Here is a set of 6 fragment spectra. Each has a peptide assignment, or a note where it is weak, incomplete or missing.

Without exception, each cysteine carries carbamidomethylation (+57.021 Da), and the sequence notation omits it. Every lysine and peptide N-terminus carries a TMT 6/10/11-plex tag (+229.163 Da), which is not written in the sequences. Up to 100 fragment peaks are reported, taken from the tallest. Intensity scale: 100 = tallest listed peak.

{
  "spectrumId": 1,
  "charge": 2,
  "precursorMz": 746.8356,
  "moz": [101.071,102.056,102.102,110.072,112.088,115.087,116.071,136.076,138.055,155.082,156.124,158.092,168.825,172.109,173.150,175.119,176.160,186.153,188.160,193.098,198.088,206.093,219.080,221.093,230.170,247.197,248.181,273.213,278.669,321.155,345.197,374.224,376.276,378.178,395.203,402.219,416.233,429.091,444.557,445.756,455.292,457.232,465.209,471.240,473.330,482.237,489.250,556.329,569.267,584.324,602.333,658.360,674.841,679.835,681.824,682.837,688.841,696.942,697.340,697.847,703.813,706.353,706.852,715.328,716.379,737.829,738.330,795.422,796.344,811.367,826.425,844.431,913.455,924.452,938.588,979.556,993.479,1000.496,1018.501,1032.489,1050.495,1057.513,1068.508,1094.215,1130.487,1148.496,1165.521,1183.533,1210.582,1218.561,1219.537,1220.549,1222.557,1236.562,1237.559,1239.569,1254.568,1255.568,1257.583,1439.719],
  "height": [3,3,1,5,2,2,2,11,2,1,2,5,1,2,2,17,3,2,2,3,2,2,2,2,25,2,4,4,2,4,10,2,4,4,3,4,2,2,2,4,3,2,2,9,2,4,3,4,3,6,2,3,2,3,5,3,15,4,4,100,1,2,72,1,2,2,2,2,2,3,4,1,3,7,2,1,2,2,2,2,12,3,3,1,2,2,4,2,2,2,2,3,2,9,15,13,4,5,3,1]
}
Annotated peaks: [(175.119, "y1 +R"), (395.203, "y3 +GY"), (482.237, "y4 +S"), (569.267, "y5 +S"), (811.367, "y7 +NQ"), (924.452, "y8 +L"), (345.197, "b1 +D"), (402.219, "b2 +G"), (796.344, "b5 +S(ph)LN"), (158.092, "y1-NH3"), (321.155, "y2-NH3"), (378.178, "y3-NH3"), (465.209, "y4-NH3"), (993.479, "y9-H3PO4"), (1050.495, "y10-H3PO4"), (471.240, "b3-H3PO4"), (584.324, "b4-H3PO4"), (826.425, "b6-H3PO4"), (913.455, "b7-H3PO4"), (1000.496, "b8-H3PO4"), (1057.513, "b9-H3PO4"), (374.224, "a2"), (697.847, "p-H3PO4 2+"), (737.829, "p-H2O 2+"), (193.098, "GY-CO internal"), (221.093, "GY internal"), (101.071, "imm Q"), (112.088, "imm R-NH3"), (136.076, "imm Y"), (230.170, "tag ion"), (738.330, "p-H2O 2+ isotope")]
Call: DGS(ph)LNQSSGYR, high, 98%

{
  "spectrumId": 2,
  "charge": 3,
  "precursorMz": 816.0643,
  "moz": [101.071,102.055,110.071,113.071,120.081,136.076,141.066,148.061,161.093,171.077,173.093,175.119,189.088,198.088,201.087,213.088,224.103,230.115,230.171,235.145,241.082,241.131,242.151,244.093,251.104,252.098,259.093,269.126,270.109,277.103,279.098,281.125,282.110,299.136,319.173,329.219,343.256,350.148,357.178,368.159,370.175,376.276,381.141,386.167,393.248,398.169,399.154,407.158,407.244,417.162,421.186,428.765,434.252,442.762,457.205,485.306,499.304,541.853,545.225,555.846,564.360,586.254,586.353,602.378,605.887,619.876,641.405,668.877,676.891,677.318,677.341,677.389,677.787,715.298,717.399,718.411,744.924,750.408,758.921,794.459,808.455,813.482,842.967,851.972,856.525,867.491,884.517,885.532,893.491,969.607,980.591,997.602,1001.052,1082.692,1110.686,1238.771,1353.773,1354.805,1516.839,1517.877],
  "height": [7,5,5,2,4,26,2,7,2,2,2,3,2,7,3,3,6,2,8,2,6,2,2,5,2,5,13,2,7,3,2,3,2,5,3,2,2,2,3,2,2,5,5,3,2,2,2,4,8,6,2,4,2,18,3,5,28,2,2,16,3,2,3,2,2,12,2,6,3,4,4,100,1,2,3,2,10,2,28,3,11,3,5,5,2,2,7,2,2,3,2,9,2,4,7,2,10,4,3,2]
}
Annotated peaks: [(148.061, "y1 +E"), (277.103, "y2 +E"), (586.353, "b3 +RAE"), (813.482, "b5 +VQ"), (407.244, "b5 2+"), (884.517, "b6 +A"), (442.762, "b6 2+"), (997.602, "b7 +L"), (499.304, "b7 2+"), (1110.686, "b8 +L"), (555.846, "b8 2+"), (619.876, "b9 2+ +Q"), (1353.773, "b10 +D"), (677.389, "b10 2+"), (1516.839, "b11 +Y"), (758.921, "b11 2+"), (808.455, "b12 2+ +V"), (259.093, "y2-H2O"), (417.162, "y4-H2O"), (545.225, "y5-H2O"), (867.491, "b6-NH3"), (434.252, "b6-NH3 2+"), (668.877, "b10-NH3 2+"), (750.408, "b11-NH3 2+"), (842.967, "b13-H3PO4 2+"), (893.491, "b14-H3PO4 2+"), (856.525, "a6"), (969.607, "a7"), (1082.692, "a8"), (173.093, "AE-CO internal"), (201.087, "AE internal"), (230.115, "TQ internal"), (242.151, "LQ internal"), (244.093, "QD internal"), (251.104, "DY-CO internal"), (279.098, "DY internal"), (357.178, "EVQ internal"), (407.158, "QDY internal"), (101.071, "imm Q"), (102.055, "imm E"), (136.076, "imm Y"), (230.171, "tag ion")]
Call: RAEVQALLQDYVS(ph)TQSAEE, medium, 65%; else RAEVQALLQDYVST(ph)QSAEE, very low, 20%; else RAEVQALLQDYVSTQS(ph)AEE, very low, 15%

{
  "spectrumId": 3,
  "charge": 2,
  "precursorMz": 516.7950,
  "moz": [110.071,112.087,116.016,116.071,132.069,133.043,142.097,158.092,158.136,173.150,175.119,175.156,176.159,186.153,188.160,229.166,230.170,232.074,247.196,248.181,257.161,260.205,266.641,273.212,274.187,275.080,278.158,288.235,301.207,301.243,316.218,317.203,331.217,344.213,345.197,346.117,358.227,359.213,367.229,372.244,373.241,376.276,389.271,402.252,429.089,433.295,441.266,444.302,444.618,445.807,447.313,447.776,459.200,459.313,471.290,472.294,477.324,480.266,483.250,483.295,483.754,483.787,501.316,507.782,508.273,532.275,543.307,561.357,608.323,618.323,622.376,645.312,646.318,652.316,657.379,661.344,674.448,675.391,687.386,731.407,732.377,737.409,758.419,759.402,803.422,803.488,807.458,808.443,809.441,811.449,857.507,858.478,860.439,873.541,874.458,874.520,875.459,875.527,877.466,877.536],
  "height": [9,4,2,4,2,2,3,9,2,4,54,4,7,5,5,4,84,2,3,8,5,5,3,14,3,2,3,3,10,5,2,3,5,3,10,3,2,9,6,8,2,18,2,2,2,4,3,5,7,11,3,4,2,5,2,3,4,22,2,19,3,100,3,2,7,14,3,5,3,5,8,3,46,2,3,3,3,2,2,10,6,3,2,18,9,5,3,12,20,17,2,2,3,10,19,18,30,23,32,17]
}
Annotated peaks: [(175.119, "y1 +R"), (274.187, "y2 +V"), (501.316, "y4 +NL"), (661.344, "y5 +C"), (732.377, "y6 +A"), (301.207, "b1 +A"), (372.244, "b2 +A"), (532.275, "b3 +C"), (646.318, "b4 +N"), (759.402, "b5 +L"), (158.092, "y1-NH3"), (257.161, "y2-NH3"), (273.212, "a1"), (618.323, "a4"), (731.407, "a5"), (346.117, "ACN internal"), (459.200, "ACNL internal"), (112.087, "imm R-NH3"), (133.043, "imm C(cam)"), (230.170, "tag ion")]
Call: AACNLVR, high, 98%

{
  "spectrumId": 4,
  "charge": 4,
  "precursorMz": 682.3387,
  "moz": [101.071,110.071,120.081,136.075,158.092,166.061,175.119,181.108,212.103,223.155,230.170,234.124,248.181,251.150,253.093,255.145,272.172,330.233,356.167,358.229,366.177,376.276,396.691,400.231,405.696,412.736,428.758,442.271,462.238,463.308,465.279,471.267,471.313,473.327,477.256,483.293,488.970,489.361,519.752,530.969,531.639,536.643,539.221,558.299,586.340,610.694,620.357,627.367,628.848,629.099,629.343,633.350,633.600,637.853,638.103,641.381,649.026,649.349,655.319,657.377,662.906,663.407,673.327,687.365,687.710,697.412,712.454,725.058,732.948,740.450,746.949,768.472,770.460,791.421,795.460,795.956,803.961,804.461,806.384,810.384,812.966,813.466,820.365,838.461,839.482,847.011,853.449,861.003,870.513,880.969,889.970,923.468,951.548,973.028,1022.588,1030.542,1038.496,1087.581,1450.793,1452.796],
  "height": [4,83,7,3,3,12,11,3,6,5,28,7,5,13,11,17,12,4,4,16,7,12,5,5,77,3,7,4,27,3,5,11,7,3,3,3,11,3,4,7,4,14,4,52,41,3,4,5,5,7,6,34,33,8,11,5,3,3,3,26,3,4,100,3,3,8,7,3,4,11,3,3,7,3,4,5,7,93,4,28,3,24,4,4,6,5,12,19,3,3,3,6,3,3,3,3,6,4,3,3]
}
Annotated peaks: [(175.119, "y1 +R"), (272.172, "y2 +P"), (400.231, "y3 +Q"), (471.267, "y4 +A"), (558.299, "y5 +S"), (673.327, "y6 +D"), (810.384, "y7 +H"), (405.696, "y7 2+"), (923.468, "y8 +I"), (462.238, "y8 2+"), (1038.496, "y9 +D"), (519.752, "y9 2+"), (358.229, "b1 +Q"), (471.313, "b2 +L"), (586.340, "b3 +D"), (657.377, "b4 +A"), (770.460, "b5 +I"), (158.092, "y1-NH3"), (255.145, "y2-NH3"), (655.319, "y6-H2O"), (396.691, "y7-H2O 2+"), (839.482, "b6-H3PO4"), (662.906, "b8-H3PO4 2+"), (853.449, "b11-H3PO4 2+"), (330.233, "a1"), (223.155, "IH-CO internal"), (251.150, "IH internal"), (253.093, "HD internal"), (366.177, "DIH internal"), (101.071, "imm Q"), (110.071, "imm H"), (230.170, "tag ion"), (663.407, "b8-H3PO4 2+ isotope")]
Call: QLDAIS(ph)QKS(ph)VDIHDSAQPR, high, 99%

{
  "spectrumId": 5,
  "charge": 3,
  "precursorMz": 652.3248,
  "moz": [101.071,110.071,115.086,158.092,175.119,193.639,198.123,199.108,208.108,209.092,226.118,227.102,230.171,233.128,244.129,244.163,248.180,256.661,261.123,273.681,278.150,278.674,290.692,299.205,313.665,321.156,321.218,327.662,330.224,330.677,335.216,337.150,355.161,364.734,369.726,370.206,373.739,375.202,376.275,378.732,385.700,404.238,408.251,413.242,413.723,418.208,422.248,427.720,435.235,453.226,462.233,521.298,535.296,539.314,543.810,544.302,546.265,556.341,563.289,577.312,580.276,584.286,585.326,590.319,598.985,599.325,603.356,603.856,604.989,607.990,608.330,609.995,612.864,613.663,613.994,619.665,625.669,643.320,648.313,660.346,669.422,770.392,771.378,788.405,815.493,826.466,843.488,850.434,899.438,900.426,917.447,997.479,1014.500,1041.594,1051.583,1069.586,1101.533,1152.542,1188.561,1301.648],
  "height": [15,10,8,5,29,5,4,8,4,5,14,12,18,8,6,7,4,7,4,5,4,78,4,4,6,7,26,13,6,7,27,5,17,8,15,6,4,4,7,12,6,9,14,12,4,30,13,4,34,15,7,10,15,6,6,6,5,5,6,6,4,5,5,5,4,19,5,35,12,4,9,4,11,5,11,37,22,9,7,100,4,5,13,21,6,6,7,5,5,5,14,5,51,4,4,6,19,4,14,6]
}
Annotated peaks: [(175.119, "y1 +R"), (435.235, "y3 +PY"), (563.289, "y4 +Q"), (660.346, "y5 +P"), (330.677, "y5 2+"), (788.405, "y6 +Q"), (917.447, "y7 +E"), (1014.500, "y8 +P"), (1101.533, "y9 +S"), (1188.561, "y10 +S"), (1301.648, "y11 +I"), (193.639, "b1 2+ +R"), (244.163, "b2 2+ +T"), (327.662, "b3 2+ +S(ph)"), (427.720, "b5 2+ +IS"), (584.286, "b8 2+ +SPE"), (648.313, "b9 2+ +Q"), (158.092, "y1-NH3"), (321.156, "y2-NH3"), (418.208, "y3-NH3"), (546.265, "y4-NH3"), (643.320, "y5-NH3"), (771.378, "y6-NH3"), (899.438, "y7-H2O"), (900.426, "y7-NH3"), (997.479, "y8-NH3"), (556.341, "b3-H3PO4"), (278.674, "b3-H3PO4 2+"), (669.422, "b4-H3PO4"), (335.216, "b4-H3PO4 2+"), (375.202, "b4-H2O 2+"), (378.732, "b5-H3PO4 2+"), (843.488, "b6-H3PO4"), (422.248, "b6-H3PO4 2+"), (462.233, "b6-H2O 2+"), (1069.586, "b8-H3PO4"), (535.296, "b8-H3PO4 2+"), (599.325, "b9-H3PO4 2+"), (619.665, "p-H3PO4 3+"), (198.123, "QP-CO internal"), (199.108, "PE-CO internal"), (209.092, "PE-H2O internal"), (226.118, "QP internal"), (227.102, "PE internal"), (233.128, "PY-CO internal"), (261.123, "PY internal"), (337.150, "PEQ-H2O internal"), (355.161, "PEQ internal"), (580.276, "PEQPQ internal"), (101.071, "imm Q"), (230.171, "tag ion")]
Call: RTS(ph)ISSPEQPQPYR, high, 98%

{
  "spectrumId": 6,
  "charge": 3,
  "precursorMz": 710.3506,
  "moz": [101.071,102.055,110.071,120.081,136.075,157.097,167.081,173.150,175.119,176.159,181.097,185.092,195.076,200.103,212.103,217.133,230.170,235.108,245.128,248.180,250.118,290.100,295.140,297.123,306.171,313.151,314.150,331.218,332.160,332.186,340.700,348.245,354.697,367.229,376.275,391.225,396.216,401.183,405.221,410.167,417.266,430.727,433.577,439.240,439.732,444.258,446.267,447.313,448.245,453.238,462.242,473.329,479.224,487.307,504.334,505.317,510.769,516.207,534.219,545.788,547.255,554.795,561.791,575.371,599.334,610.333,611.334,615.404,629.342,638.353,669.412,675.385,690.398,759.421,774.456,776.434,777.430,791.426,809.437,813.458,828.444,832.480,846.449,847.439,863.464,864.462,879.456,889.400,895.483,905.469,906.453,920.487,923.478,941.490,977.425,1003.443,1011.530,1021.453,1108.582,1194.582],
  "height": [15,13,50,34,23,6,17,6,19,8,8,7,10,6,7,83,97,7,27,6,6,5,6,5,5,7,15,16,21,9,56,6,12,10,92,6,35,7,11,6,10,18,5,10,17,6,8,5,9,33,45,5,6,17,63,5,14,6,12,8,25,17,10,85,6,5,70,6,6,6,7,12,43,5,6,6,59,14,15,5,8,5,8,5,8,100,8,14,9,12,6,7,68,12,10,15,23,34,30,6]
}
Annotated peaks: [(376.275, "y1 +K"), (504.334, "y2 +Q"), (575.371, "y3 +A"), (690.398, "y4 +D"), (777.430, "y5 +S"), (864.462, "y6 +S"), (1011.530, "y7 +F"), (1108.582, "y8 +P"), (554.795, "y8 2+"), (331.218, "b1 +T"), (1021.453, "b7"), (487.307, "y2-NH3"), (759.421, "y5-H2O"), (846.449, "y6-H2O"), (847.439, "y6-NH3"), (545.788, "y8-H2O 2+"), (611.334, "b4-H3PO4"), (809.437, "b6-H3PO4"), (889.400, "b6-H2O"), (923.478, "b7-H3PO4"), (1003.443, "b7-H2O"), (417.266, "a2"), (200.103, "AQ internal"), (212.103, "NP internal"), (217.133, "PF-CO internal"), (235.108, "FS internal"), (245.128, "PF internal"), (290.100, "SSD internal"), (295.140, "PTN-H2O internal"), (313.151, "PTN internal"), (314.150, "PFS-H2O internal"), (332.160, "PFS internal"), (534.219, "PFSSD internal"), (101.071, "imm Q"), (120.081, "imm F"), (230.170, "tag ion")]
Call: TNPS(ph)PTNPFSSDAQK, high, 98%

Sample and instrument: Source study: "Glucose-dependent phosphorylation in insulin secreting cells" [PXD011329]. Species: Rattus norvegicus. Proteins were subjected to digestion with trypsin. The peptides were measured on LTQ Orbitrap Elite.